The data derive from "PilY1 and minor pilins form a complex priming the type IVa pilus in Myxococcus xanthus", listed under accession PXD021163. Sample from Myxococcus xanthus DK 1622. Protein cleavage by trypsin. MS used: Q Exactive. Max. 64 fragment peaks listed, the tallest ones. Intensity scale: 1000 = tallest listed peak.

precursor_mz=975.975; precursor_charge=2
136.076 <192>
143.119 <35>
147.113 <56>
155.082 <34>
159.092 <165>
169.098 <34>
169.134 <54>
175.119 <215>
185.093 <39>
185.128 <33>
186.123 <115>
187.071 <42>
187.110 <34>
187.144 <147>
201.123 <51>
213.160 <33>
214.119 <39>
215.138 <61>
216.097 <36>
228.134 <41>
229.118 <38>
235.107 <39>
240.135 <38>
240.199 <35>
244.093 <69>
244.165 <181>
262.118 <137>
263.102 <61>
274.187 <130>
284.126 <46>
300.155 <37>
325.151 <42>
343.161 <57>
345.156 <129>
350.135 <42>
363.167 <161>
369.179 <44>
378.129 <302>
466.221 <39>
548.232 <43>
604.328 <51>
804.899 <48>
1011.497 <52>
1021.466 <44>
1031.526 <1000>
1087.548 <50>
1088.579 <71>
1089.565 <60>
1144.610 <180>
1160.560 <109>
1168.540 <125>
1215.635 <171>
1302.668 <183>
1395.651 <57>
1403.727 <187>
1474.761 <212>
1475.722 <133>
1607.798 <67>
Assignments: y1+ +R 175.119; y9+ 1031.526; y10+ +L 1144.610; y11+ +A 1215.635; y12+ +S 1302.668; y13+ +T 1403.727; y14+ +A 1474.761; b2+ +DF 263.102; b3+ +D 378.129; b5+ +VA 548.232; a2+ 235.107; a3+ 350.135; internal AL 185.128; internal EV-CO 201.123; internal VQ 228.134; internal EV 229.118
Rank 1: DFDVATSALPQEVQGAFR
Reliability: 90%
Modified residues: none; Chemical formula: C86H131N23O29; Matched intensity: 47%; Bond coverage: 9 of 17; Source protein: tRNA nucleotidyltransferase/poly(A) polymerase family protein (MXAN_3498, Q1D6N1); Organism: Myxococcus xanthus